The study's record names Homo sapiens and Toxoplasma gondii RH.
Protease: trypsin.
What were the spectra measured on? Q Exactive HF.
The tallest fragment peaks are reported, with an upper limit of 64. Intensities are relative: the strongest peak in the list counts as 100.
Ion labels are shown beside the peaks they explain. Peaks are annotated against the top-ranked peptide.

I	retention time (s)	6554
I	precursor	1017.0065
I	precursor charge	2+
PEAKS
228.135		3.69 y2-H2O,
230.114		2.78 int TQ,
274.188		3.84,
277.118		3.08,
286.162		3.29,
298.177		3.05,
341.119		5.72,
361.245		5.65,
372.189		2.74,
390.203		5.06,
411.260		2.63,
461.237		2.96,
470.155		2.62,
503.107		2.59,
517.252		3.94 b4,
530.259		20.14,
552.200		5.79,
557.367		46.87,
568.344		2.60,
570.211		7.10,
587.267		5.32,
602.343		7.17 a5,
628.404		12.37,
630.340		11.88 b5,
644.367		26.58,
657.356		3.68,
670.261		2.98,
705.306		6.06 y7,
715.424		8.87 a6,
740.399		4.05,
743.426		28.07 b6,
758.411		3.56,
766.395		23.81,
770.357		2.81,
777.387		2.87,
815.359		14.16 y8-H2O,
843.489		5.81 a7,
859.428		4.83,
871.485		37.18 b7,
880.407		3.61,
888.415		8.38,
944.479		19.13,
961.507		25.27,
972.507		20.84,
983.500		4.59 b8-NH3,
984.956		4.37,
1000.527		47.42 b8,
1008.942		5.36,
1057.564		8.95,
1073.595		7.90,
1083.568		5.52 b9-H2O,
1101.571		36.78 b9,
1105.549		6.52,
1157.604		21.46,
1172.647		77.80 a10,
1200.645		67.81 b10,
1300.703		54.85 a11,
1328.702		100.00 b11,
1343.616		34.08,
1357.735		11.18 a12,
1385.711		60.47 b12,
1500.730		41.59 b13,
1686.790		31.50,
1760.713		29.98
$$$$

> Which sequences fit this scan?
RTMQLLQETVQGN[Deamidated]GETQV (98%)

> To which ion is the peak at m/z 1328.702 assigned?
Assignment for m/z 1328.702: b11, i.e. the first 11 residues (RTMQLLQETVQ), charge 1+.